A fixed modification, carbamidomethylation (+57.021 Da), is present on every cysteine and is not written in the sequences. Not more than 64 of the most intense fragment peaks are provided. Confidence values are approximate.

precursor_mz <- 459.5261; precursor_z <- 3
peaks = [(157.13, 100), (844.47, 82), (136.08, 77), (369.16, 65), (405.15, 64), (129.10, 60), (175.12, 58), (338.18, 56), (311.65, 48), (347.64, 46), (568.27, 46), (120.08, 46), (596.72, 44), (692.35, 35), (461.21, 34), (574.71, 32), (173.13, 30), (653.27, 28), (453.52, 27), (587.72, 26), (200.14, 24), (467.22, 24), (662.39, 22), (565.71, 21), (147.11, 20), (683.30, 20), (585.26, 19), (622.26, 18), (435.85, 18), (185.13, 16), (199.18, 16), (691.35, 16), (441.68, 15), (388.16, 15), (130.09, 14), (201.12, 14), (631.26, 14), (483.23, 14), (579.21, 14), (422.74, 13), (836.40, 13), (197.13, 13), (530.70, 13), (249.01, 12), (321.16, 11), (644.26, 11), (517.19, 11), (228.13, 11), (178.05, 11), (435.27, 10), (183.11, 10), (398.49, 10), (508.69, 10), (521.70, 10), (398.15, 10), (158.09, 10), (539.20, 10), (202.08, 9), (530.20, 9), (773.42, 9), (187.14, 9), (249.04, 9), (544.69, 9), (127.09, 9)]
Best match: ALDQLDDTEYR plus a calcium ion in place of two protons (+37.947 Da), site not determined (prob. 90%)
From protein: Apolipoprotein A-I (LOC127362115, A0A8P4GDQ8)
Species: Dicentrarchus labrax
Fragment annotation: 136.08: Y immonium, 157.13: a2, 158.09: y1-NH3, 175.12: y1, 185.13: b2, 321.16: y2-NH3, 338.18: y2, 398.15: y9+++, 398.49: y9+++ 13C, 435.85: y10+++, 453.52: p-H2O+++, 467.22: y3, 530.20: y8-H2O++, 530.70: y8-NH3++, 568.27: y4, 587.72: y9-H2O++, 596.72: y9++, 644.26: y10-H2O++, 653.27: y10++, 683.30: y5

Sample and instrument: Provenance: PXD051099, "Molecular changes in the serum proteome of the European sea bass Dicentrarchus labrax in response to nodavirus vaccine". Biological source: Dicentrarchus labrax. The sample: material: blood serum. enzyme=trypsin. Recorded on Orbitrap Exploris 480.